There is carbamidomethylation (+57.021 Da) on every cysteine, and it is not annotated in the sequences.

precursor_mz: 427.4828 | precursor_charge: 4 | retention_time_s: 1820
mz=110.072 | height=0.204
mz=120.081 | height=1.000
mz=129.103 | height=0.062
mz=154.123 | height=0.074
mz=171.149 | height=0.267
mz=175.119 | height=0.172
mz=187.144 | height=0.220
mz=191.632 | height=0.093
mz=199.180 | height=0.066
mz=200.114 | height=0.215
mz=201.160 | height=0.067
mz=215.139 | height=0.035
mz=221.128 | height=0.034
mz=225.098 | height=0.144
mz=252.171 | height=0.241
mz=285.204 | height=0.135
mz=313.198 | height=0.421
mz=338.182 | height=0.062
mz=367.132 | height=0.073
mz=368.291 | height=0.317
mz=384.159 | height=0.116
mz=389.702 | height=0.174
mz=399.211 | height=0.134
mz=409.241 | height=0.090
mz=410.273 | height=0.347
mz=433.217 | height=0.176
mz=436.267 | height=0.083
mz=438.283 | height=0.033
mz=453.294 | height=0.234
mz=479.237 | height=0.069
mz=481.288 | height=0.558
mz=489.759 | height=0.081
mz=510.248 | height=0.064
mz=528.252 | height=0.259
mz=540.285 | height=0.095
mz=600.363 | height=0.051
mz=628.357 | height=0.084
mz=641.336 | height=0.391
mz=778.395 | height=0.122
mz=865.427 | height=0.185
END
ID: [Carbamyl]-RLPAFTLSHLESHR
Conf.: 0.85
Other contenders: none in contention
PTMs: carbamylation on the N-terminus; Elemental formula: C75H119N25O21; Theoretical neutral mass: 1705.9012 Da; Precursor mass error: +0.5 ppm; Share of listed intensity explained: 71%; Protein match: BOS complex subunit NCLN (Ncln, Q8VCM8); Protein positions: 379-392; Organism: Mus musculus; Residues whose order the peaks leave open: P3-A4, S12-H13
Annotated peaks:
| m/z | ion |
|---|---|
| 175.119 | y1 +R |
| 399.211 | y3 +SH |
| 528.252 | y4 +E |
| 641.336 | y5 +L |
| 778.395 | y6 +H |
| 389.702 | y6 2+ |
| 865.427 | y7 +S |
| 433.217 | y7 2+ |
| 489.759 | y8 2+ +L |
| 540.285 | y9 2+ +T |
| 200.114 | b1 +[Carbamyl]-R |
| 313.198 | b2 +L |
| 481.288 | b4 +PA |
| 628.357 | b5 +F |
| 285.204 | a2 |
| 453.294 | a4 |
| 600.363 | a5 |
| 187.144 | internal TL-CO |
| 215.139 | internal TL |
| 225.098 | internal SH |
| 338.182 | internal LSH |
| 110.072 | imm(H) |
| 120.081 | imm(F) |

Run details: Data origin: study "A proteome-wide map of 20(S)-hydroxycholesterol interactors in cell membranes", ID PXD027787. Sample origin: Mus musculus. The sample: strain: NIH3T3; material: cell lysate; extract: biotinylated 20(S)-hydroxycholesterol probe pulldown. The digesting enzyme was trypsin. Fragmentation | HCD.